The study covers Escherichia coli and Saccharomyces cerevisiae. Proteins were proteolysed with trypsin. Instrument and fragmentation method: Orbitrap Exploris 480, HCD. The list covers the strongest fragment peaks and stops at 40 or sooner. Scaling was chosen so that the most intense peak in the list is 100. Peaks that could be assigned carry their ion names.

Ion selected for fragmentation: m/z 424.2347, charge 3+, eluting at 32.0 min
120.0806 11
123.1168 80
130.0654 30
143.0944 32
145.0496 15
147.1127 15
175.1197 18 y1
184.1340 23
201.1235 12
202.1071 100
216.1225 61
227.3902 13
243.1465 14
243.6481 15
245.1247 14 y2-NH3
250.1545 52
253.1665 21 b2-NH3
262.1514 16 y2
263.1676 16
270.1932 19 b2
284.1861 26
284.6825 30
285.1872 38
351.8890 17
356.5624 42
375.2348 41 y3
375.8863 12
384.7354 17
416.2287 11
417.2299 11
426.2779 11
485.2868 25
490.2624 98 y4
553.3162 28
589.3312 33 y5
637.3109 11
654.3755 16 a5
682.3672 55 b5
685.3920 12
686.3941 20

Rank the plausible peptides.
LRPWEVDISR (prob. 0.99)

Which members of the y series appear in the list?
y1, y2, y3, y4 and y5.

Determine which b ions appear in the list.
b2 and b5.